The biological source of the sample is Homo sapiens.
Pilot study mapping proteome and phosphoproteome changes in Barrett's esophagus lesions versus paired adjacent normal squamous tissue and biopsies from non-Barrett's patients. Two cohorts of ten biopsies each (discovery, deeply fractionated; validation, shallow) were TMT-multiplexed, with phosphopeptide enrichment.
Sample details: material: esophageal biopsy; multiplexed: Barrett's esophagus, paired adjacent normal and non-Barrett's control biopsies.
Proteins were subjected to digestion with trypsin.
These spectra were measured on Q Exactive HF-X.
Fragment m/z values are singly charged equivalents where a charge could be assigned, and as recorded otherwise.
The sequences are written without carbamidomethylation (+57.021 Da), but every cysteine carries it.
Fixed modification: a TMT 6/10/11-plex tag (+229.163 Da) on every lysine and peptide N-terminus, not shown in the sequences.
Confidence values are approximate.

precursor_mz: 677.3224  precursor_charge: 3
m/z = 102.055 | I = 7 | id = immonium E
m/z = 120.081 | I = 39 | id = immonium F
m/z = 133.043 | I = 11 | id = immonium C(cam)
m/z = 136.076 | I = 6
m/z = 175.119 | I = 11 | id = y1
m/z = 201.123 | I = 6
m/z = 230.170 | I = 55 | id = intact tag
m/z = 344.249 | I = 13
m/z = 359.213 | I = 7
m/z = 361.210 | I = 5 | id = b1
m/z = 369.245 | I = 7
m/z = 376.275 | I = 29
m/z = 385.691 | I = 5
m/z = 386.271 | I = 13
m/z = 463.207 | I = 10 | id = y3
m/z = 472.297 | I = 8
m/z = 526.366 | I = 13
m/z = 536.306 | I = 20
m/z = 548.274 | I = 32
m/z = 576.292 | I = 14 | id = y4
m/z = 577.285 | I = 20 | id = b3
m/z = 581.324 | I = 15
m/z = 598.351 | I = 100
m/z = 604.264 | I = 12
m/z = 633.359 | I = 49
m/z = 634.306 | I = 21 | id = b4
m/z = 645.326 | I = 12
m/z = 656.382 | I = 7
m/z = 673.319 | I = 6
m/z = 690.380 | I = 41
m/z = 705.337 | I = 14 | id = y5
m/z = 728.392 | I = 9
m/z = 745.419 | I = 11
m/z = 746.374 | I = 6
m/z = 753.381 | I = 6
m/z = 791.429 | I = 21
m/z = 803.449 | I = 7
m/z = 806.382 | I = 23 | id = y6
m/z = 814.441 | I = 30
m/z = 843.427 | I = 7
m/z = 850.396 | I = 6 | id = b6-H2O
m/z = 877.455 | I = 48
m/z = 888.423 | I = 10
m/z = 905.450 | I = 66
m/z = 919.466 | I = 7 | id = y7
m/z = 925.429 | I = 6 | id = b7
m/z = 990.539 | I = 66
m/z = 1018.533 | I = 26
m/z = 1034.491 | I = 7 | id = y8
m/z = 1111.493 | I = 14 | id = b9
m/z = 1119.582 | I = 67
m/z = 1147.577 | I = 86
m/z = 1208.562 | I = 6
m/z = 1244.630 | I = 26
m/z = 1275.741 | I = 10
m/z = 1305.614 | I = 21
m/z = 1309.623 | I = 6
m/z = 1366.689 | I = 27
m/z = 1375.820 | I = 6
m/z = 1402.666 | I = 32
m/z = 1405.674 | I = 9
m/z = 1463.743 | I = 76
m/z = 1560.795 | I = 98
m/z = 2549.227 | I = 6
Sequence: MTN[Deamidated]GFSGADLTEICQR
ID confidence: very likely, 90%
Mods: deamidation on N3
Precursor mass error: +0.3 ppm
Matched intensity: 19%
Bonds covered: 11 of 15
Measured neutral mass: 2028.945 Da